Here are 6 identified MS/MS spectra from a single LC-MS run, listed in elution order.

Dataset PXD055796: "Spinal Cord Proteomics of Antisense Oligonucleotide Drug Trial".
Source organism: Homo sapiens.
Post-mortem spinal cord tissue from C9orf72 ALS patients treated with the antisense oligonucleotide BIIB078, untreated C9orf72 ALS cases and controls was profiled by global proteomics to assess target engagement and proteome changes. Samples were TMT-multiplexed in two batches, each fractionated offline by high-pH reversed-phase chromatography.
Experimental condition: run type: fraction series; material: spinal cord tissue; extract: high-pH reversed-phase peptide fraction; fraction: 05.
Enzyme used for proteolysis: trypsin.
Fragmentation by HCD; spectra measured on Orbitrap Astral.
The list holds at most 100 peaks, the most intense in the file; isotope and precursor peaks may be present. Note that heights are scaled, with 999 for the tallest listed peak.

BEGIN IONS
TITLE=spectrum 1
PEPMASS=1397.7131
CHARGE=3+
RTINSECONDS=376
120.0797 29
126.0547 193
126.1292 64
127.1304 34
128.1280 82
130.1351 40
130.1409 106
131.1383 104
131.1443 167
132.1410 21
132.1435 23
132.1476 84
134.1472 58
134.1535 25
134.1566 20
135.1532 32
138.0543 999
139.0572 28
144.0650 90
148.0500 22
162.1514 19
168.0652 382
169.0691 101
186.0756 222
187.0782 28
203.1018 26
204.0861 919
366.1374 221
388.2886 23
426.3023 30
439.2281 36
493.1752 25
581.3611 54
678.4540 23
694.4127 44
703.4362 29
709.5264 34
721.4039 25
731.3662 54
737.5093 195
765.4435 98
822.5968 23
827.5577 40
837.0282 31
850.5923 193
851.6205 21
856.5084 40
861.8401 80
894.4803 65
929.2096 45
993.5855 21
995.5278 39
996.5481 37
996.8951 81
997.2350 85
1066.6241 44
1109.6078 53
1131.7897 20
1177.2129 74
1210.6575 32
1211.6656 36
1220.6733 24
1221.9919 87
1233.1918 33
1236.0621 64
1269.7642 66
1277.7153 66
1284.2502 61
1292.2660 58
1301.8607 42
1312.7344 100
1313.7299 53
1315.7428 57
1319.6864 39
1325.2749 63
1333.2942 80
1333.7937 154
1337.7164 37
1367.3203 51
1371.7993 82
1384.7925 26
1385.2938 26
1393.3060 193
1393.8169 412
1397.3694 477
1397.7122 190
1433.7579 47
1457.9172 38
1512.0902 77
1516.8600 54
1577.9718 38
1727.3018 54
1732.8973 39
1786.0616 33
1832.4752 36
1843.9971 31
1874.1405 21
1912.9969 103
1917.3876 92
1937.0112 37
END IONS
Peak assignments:
HexNAc fragment oxonium	138.0543
HexNAc oxonium	204.0861
Y1²⁺+i	1393.8169
HexNAc-2H2O oxonium	168.0652
HexNAc-H2O oxonium	186.0756
HexHexNAc oxonium	366.1374
b1	737.5093
b2	850.5923
Y1²⁺	1393.3060
reporter	131.1443
reporter	130.1409
reporter	131.1383
HexNAc-2H2O oxonium+i	169.0691
y4	765.4435
HexNAc fragment oxonium	144.0650
Y2³⁺+i	997.2350
reporter	132.1476
reporter	128.1280
Y2³⁺	996.8951
y5	894.4803
reporter	126.1292
reporter	134.1472
y10-H2O	1433.7579
Y1³⁺	929.2096
b14²⁺	1066.6241
y3	694.4127
reporter	130.1351
y6	995.5278
y9-H2O	1319.6864
b8-NH3	1457.9172
y9	1337.7164
y5-NH3²⁺	439.2281
reporter	127.1304
a1	709.5264
reporter	135.1532
HexNAc fragment oxonium+i	139.0572
HexNAc-H2O oxonium+i	187.0782
reporter	134.1535
reporter	132.1435
a2	822.5968
b13-NH3²⁺	993.5855
reporter	132.1410
b5	1131.7897
reporter	134.1566
Assignment: [TMTpro]-K[TMTpro]IPAINQTITEANEK[TMTpro] carrying about 1607 Da of N-glycan of unsettled composition, taking the precursor as the M+2 isotope peak
Confidence: 0.90
Could also be: nothing close

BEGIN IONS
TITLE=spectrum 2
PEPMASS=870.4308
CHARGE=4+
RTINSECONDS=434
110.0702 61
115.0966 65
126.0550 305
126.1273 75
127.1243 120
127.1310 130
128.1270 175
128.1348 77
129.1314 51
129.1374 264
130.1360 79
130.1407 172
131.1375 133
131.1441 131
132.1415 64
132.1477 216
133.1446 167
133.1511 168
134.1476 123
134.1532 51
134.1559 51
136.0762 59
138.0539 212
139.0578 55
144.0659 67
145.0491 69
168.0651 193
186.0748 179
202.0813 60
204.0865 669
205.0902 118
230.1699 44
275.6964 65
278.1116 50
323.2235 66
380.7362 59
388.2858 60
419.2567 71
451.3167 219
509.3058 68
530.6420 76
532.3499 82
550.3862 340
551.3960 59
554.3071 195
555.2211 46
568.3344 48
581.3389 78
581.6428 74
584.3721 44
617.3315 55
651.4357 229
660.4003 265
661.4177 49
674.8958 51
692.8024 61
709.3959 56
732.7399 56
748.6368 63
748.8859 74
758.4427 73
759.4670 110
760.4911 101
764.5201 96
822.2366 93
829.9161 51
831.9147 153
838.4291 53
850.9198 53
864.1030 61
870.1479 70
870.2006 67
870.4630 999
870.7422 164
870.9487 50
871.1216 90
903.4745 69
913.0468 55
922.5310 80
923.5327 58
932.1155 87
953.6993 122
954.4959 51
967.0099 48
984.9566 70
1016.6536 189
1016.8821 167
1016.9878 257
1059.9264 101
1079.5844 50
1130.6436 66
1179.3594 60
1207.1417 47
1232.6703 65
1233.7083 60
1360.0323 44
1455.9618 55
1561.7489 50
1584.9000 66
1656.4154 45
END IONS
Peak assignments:
HexNAc oxonium	204.0865
y2	550.3862
b3	660.4003
reporter	129.1374
y3	651.4357
y1	451.3167
reporter	132.1477
HexNAc fragment oxonium	138.0539
HexNAc-2H2O oxonium	168.0651
HexNAc-H2O oxonium	186.0748
reporter	128.1270
reporter	130.1407
reporter	133.1511
reporter	133.1446
reporter	131.1375
reporter	131.1441
reporter	127.1310
reporter	134.1476
reporter	127.1243
HexNAc oxonium+i	205.0902
b4	759.4670
y4	764.5201
b5	922.5310
reporter	130.1360
reporter	128.1348
reporter	126.1273
b1	419.2567
HexNAc fragment oxonium	144.0659
Y0²⁺	1130.6436
y2²⁺	275.6964
reporter	132.1415
Y immonium	136.0762
b5+i	923.5327
HexNAc fragment oxonium+i	139.0578
reporter	134.1532
reporter	129.1314
reporter	134.1559
y8-H2O²⁺	568.3344
Assignment: [TMTpro]-NLQVYN[Glycan:HexNAc2Hex5]ATSNSLTVK[TMTpro] selected as M+2
Confidence: 0.90
Could also be: nothing close

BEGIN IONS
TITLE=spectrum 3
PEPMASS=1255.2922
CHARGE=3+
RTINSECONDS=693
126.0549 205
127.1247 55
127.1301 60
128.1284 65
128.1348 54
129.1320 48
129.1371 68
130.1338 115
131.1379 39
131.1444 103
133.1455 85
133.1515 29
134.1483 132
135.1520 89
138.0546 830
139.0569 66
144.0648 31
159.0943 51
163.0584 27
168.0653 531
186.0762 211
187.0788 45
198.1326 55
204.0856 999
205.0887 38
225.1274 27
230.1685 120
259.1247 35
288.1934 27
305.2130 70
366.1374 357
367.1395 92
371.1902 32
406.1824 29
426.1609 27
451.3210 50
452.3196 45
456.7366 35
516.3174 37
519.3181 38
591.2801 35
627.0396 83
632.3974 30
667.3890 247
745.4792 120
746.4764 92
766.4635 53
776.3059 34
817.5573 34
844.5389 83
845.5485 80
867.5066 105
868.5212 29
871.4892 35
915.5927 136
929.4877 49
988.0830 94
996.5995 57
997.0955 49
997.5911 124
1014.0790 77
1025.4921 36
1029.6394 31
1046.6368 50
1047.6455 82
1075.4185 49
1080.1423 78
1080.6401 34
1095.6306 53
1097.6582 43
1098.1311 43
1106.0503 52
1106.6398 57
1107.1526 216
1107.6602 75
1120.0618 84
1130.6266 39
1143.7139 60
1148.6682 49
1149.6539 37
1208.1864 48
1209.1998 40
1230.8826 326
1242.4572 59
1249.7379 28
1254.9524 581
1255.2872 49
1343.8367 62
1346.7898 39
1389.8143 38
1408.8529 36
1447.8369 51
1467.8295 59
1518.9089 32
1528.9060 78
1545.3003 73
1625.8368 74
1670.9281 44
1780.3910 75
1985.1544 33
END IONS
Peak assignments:
HexNAc oxonium	204.0856
HexNAc fragment oxonium	138.0546
HexNAc-2H2O oxonium	168.0653
HexHexNAc oxonium	366.1374
y3	667.3890
HexNAc-H2O oxonium	186.0762
b6	915.5927
reporter	134.1483
b4	745.4792
reporter	130.1338
y5	867.5066
reporter	131.1444
HexHexNAc oxonium+i	367.1395
b4+i	746.4764
reporter	135.1520
reporter	133.1455
b5	844.5389
b5+i	845.5485
whole tag	305.2130
reporter	129.1371
HexNAc fragment oxonium+i	139.0569
reporter	128.1284
reporter	127.1301
Y1²⁺	1106.6398
reporter	127.1247
reporter	128.1348
y4	766.4635
y1	451.3210
y8-NH3	1148.6682
Y2²⁺	1208.1864
reporter	129.1320
HexNAc-H2O oxonium+i	187.0788
reporter	131.1379
HexNAc oxonium+i	205.0887
b2	519.3181
b7	1029.6394
HexNAc fragment oxonium	144.0648
b3	632.3974
reporter	133.1515
Assignment: [TMTpro]-VDIIVANLTVTDK[TMTpro] carrying about 1753 Da of N-glycan of unsettled composition, taking the precursor as the M+2 isotope peak
Confidence: 0.90
Could also be: nothing close

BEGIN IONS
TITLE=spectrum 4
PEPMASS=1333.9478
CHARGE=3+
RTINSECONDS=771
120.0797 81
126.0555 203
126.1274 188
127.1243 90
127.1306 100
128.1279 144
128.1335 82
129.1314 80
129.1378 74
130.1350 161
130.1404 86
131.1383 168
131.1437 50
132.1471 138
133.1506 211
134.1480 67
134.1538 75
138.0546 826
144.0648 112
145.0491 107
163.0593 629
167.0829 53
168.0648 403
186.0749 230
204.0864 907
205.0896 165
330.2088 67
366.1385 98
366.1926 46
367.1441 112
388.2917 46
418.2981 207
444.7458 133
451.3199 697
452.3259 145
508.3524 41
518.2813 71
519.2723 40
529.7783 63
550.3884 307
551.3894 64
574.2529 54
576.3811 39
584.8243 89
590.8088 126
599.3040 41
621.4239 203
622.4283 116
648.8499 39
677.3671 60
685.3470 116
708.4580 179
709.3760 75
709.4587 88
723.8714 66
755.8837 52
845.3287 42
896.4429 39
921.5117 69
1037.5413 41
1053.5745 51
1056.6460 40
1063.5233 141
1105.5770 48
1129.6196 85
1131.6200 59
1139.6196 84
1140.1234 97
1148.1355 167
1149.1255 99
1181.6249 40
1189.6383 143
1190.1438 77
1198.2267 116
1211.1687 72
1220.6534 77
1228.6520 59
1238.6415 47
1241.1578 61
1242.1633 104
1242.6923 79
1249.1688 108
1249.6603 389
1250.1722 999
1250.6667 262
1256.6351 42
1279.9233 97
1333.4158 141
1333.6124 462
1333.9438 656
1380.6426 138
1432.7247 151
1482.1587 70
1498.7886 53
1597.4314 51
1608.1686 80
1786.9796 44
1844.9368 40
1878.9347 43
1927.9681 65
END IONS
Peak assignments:
Y1²⁺+i	1250.1722
HexNAc oxonium	204.0864
HexNAc fragment oxonium	138.0546
y1	451.3199
HexNAc-2H2O oxonium	168.0648
Y1²⁺	1249.6603
y2	550.3884
Y1²⁺+2i	1250.6667
HexNAc-H2O oxonium	186.0749
reporter	133.1506
b1	418.2981
y3	621.4239
reporter	126.1274
y4	708.4580
reporter	131.1383
Y0²⁺	1148.1355
HexNAc oxonium+i	205.0896
reporter	130.1350
y1+i	452.3259
reporter	128.1279
reporter	132.1471
y3+i	622.4283
HexNAc fragment oxonium	144.0648
reporter	127.1306
HexHexNAc oxonium	366.1385
reporter	127.1243
y4+i	709.4587
reporter	130.1404
reporter	128.1335
F immonium	120.0797
reporter	129.1314
y8	1242.6923
reporter	134.1538
reporter	129.1378
reporter	134.1480
y2+i	551.3894
b6	1053.5745
reporter	131.1437
b13	1844.9368
a2	576.3811
Assignment: [TMTpro]-LWN[Glycan:HexNAc2Hex8]STFLEEYSAVK[TMTpro] selected as M+2
Confidence: 0.90
Could also be: nothing close

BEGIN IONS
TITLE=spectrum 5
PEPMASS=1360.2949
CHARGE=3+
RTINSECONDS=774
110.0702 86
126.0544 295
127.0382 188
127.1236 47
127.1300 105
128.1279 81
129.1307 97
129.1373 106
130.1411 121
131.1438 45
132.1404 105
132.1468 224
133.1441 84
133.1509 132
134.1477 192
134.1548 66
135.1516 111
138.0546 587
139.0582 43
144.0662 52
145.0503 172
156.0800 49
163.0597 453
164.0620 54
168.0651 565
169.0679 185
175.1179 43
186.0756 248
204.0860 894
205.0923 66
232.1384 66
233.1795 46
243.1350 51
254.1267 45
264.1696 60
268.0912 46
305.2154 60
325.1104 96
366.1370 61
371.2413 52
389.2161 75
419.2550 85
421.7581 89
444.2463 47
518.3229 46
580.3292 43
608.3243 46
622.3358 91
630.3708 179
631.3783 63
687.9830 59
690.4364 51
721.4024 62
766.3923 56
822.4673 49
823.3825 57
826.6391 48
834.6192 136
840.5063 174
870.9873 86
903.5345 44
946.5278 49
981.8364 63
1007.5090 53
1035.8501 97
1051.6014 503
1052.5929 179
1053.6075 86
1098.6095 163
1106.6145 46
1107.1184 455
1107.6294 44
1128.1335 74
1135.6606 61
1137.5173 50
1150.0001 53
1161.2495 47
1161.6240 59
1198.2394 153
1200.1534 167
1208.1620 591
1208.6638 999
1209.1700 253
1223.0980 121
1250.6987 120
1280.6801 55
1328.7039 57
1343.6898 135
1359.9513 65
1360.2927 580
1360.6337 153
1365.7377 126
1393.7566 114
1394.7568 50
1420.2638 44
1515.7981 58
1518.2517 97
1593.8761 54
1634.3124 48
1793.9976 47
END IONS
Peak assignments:
Y1²⁺+i	1208.6638
HexNAc oxonium	204.0860
Y1²⁺	1208.1620
HexNAc fragment oxonium	138.0546
HexNAc-2H2O oxonium	168.0651
y9	1051.6014
Y0²⁺+i	1107.1184
Y1²⁺+2i	1209.1700
HexNAc-H2O oxonium	186.0756
reporter	132.1468
reporter	134.1477
HexNAc-2H2O oxonium+i	169.0679
y5	630.3708
y7	840.5063
reporter	133.1509
reporter	130.1411
y12	1393.7566
reporter	135.1516
reporter	129.1373
reporter	132.1404
reporter	127.1300
reporter	129.1307
b1	419.2550
reporter	133.1441
reporter	128.1279
reporter	134.1548
y2	232.1384
y5+i	631.3783
internal PNPIWL	721.4024
HexHexNAc oxonium	366.1370
whole tag	305.2154
b8	1161.6240
y11	1280.6801
y14	1593.8761
HexNAc fragment oxonium	144.0662
y12+i	1394.7568
y16	1793.9976
reporter	127.1236
b2	518.3229
Y0²⁺	1106.6145
reporter	131.1438
Y0²⁺+2i	1107.6294
HexNAc fragment oxonium+i	139.0582
y1	175.1179
Assignment: [TMTpro]-N[Glycan:HexNAc2Hex9]VTTVLNDPNPIWLVGR selected as M+2
Confidence: 0.90
Could also be: nothing close

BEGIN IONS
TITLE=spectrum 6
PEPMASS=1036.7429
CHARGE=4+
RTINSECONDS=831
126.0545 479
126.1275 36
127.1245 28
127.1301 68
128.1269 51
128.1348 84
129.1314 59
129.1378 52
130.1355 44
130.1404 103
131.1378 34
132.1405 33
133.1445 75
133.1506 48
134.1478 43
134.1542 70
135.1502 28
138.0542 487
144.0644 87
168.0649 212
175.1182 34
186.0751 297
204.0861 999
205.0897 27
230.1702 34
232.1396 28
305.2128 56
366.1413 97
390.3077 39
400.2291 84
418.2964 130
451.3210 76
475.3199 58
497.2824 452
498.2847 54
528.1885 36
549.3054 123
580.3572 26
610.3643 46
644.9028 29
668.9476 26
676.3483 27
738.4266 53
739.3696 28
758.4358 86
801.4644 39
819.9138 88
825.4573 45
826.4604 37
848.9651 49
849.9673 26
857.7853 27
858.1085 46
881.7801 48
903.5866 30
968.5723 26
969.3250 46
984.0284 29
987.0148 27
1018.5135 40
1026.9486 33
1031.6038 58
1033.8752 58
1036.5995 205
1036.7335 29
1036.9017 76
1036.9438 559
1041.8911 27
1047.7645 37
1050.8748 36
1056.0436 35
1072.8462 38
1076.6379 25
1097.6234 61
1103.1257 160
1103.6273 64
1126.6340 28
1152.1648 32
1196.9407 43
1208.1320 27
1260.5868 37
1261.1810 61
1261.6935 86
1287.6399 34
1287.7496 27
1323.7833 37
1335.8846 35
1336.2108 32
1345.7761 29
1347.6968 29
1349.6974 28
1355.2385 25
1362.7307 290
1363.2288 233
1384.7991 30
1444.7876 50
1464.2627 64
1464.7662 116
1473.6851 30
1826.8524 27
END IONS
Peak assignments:
HexNAc oxonium	204.0861
HexNAc fragment oxonium	138.0542
y5	497.2824
HexNAc-H2O oxonium	186.0751
Y1²⁺	1362.7307
Y1²⁺+i	1363.2288
HexNAc-2H2O oxonium	168.0649
b1	418.2964
Y2²⁺+i	1464.7662
reporter	130.1404
HexHexNAc oxonium	366.1413
HexNAc fragment oxonium	144.0644
b5	758.4358
Y0²⁺+i	1261.6935
y4	400.2291
reporter	128.1348
reporter	133.1445
reporter	134.1542
reporter	127.1301
Y2²⁺	1464.2627
Y0²⁺	1261.1810
b8	1097.6234
reporter	129.1314
b2	475.3199
whole tag	305.2128
y5+i	498.2847
y8	738.4266
reporter	129.1378
reporter	128.1269
reporter	133.1506
y6	610.3643
y9	825.4573
reporter	130.1355
reporter	134.1478
a1	390.3077
y9+i	826.4604
b10	1323.7833
reporter	126.1275
Hex2HexNAc oxonium	528.1885
reporter	131.1378
y1	175.1182
reporter	132.1405
y2	232.1396
reporter	127.1245
reporter	135.1502
HexNAc oxonium+i	205.0897
b7	968.5723
Assignment: [TMTpro]-IGPGEPLELLC[Carbamidomethyl]N[Glycan:HexNAc4Hex5]VSGALPPAGR
Confidence: 0.90
Could also be: nothing close